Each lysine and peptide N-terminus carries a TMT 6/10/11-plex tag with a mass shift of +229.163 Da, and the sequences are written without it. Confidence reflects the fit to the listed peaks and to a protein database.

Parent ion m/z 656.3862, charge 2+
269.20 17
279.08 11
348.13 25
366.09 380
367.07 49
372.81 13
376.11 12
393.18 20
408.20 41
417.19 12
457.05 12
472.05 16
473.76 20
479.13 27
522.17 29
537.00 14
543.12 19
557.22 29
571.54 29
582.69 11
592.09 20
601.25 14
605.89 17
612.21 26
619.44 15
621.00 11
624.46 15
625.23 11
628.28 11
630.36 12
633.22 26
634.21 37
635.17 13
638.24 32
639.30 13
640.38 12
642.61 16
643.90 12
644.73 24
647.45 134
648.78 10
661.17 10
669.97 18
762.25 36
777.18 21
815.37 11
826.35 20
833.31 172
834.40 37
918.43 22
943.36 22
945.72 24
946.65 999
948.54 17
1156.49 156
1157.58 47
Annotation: 348.13 -> y(3)-18, 366.09 -> y(3), 367.07 -> y(3) iso1, 479.13 -> y(4), 647.45 -> prec-18^2+, 762.25 -> b(5), 833.31 -> b(6), 834.40 -> b(6) iso1, 918.43 -> a(7), 946.65 -> b(7), 1156.49 -> b(9), 1157.58 -> b(9) iso1
Sequences that fit:
- NLGFTAIPLH [99%]
Precursor mass error: +2.2 ppm
Explained intensity: 72%
Bond coverage: 4 of 9
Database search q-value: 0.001
Observed mass: 1310.758 Da
Order taken from the database: N1-T5, P8-L9

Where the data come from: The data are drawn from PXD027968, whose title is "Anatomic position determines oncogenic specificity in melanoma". Species: Homo sapiens. Experimental condition: strain: WM3918; material: melanoma cells; genotype: CRKL overexpression; extract: anti-V5 immunoprecipitation; multiplexed groups: V5-tagged CRKL bait (6 replicates) and untagged CRKL control (5 replicates). Cleavage enzyme: trypsin. Recorded with CID fragmentation (instrument: Orbitrap Fusion Lumos). Fragments were measured at unit resolution, so match them within 0.5 m/z.